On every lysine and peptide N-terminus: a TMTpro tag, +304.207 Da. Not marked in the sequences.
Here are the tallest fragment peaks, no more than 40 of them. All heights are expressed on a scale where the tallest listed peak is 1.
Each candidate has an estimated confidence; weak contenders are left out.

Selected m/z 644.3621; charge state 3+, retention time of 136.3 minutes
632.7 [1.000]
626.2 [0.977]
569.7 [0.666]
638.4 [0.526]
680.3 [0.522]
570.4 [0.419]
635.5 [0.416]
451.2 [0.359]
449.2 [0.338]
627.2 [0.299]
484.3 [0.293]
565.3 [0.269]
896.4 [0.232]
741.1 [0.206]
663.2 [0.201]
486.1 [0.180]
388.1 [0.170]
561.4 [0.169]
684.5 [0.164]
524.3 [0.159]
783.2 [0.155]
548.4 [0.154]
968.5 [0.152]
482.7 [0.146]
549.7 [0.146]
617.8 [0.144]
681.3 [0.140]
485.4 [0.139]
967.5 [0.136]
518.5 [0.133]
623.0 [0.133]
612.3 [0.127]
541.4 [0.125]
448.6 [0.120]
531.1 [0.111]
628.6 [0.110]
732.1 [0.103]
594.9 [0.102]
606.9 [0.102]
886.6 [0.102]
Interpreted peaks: y1 +K = 451.2 | y2 +N = 565.3 | y3 +D = 680.3 | y6++ +NGL = 482.7 | y7++ +A = 518.5 | b4 = 783.2 | b5 +L = 896.4 | b6 +A = 967.5 | b6++ = 484.3 | b7++ +N = 541.4 | b8++ +G = 569.7 | b9++ +L = 626.2 | b11++ +DN = 741.1 | parent-H2O+++ = 638.4 | y3 13C = 681.3
Proposed sequence: YSQ(+0.98)VLANGLDNK
How sure: 95%
Calculated monoisotopic mass: 1930.0657 Da; Precursor mass error: -0.6 ppm; Matched intensity: 48%; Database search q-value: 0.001; Order not shown by the fragments: Y1-V4

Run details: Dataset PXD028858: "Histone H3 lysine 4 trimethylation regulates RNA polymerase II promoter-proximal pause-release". organism=Mus musculus. Recorded for this sample: strain: E14 embryonic stem cells, DPY30-mAID; material: cells; extract: immunoprecipitate; mixed conditions: vehicle (DMSO) 0 h and auxin 8 h; anti-RNA polymerase II and IgG control pull-downs. Proteolysis was carried out with trypsin. Which instrument and fragmentation? Orbitrap Fusion Lumos and CID. Fragment masses are of low resolution, good to about 0.5 m/z.